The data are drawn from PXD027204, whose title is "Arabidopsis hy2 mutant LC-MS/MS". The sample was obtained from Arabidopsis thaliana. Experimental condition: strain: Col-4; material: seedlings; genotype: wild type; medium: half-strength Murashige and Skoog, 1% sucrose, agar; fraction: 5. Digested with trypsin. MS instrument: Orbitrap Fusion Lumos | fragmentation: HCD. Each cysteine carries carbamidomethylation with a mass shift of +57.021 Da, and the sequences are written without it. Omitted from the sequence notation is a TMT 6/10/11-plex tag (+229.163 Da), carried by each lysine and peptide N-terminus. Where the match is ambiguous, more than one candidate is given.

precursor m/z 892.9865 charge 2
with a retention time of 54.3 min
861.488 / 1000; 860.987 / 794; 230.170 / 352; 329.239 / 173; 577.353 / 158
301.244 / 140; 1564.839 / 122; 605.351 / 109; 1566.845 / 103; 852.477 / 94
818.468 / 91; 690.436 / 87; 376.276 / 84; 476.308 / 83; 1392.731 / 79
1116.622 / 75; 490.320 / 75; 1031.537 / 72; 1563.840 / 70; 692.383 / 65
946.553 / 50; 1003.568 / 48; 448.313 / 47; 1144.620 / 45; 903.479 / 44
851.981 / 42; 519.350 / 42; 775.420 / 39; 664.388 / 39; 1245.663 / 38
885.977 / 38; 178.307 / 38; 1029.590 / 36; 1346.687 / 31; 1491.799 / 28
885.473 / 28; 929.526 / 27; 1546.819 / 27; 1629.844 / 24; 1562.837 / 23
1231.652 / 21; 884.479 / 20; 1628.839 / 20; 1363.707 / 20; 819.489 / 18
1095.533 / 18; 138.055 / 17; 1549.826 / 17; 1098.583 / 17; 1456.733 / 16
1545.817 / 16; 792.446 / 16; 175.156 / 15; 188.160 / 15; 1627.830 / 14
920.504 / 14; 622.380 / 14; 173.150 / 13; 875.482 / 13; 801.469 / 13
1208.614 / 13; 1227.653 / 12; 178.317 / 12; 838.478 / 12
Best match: VFESM[Oxidation]QQLSNK
Confidence: 99%
Modifications: oxidation on M5 | Chemical formula: C72[13C]8H131N17[15N]2O24S | Precursor mass error: +2.3 ppm | Share of listed intensity explained: 77%
Matched peaks: 376.276 y1; 490.320 y2; 577.353 y3; 690.436 y4; 946.553 y6; 1456.733 y10; 329.239 b1; 476.308 b2; 605.351 b3; 692.383 b4; 1095.533 b7; 1208.614 b8; 801.469 y5-NH3; 929.526 y6-NH3; 1029.590 y7-CH4SO; 1116.622 y8-CH4SO; 1245.663 y9-CH4SO; 1392.731 y10-CH4SO; 775.420 b5-CH4SO; 903.479 b6-CH4SO; 1031.537 b7-CH4SO; 1144.620 b8-CH4SO; 1231.652 b9-CH4SO; 301.244 a1; 448.313 a2; 664.388 a4; 860.987 parent-CH4SO^2; 884.479 parent-NH3^2; 230.170 intact tag; 861.488 parent-CH4SO^2 13C